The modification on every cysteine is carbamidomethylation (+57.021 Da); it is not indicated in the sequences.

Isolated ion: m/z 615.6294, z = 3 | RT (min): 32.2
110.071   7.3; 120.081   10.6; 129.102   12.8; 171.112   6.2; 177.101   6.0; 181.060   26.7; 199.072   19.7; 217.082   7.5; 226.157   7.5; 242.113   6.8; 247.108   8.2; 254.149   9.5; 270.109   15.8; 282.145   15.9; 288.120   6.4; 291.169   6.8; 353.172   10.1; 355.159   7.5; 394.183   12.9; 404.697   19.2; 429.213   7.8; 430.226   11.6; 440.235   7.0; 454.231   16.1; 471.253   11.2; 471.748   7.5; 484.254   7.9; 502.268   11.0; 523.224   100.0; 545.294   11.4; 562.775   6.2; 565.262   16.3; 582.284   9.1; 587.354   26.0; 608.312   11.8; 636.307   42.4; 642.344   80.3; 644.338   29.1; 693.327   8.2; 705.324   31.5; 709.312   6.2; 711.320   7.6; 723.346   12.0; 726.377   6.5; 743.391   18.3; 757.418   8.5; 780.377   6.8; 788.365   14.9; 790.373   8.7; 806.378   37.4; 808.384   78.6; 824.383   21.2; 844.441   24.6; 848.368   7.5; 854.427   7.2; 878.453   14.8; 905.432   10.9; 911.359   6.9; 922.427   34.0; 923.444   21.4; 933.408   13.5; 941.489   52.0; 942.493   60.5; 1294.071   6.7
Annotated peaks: no ion series assigned
Peptide candidates: unassigned
Precursor neutral mass: 1843.866 Da

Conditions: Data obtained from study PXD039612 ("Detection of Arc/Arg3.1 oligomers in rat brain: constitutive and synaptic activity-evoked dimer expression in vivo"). The sample was taken from Rattus norvegicus. enzyme=trypsin. Instrument: Orbitrap Exploris 480; fragmentation: HCD.